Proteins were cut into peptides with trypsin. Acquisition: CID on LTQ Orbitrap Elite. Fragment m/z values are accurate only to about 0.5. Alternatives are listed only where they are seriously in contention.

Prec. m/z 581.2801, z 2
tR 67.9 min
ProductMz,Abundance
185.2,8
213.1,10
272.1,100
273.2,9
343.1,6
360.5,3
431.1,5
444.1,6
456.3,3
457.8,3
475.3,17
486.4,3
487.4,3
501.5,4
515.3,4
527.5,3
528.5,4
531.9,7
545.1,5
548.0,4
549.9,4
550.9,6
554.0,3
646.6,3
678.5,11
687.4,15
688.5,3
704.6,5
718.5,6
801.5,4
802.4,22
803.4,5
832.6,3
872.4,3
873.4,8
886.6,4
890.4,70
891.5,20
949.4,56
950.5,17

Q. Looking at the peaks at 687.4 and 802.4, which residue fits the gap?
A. Peak-to-peak difference 115.0; matches aspartate (D), residue mass 115.0.

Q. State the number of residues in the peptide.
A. Number of residues: 10.

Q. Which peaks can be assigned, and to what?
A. 272.1 y(2), 890.4 b(8), 949.4 y(8), 802.4 y(7), 891.5 b(8) iso1, 950.5 y(8) iso1, 475.3 b(4), 687.4 y(6), 213.1 b(2), 873.4 b(8)-NH3, 185.2 a(2), 531.9 y(9)++, 444.1 y(4), 718.5 b(6), 803.4 y(7) iso1, 688.5 y(6) iso1, 872.4 b(8)-H2O

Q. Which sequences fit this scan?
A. VLFDENGDPR
Reliability: 99%
Not ruled out: -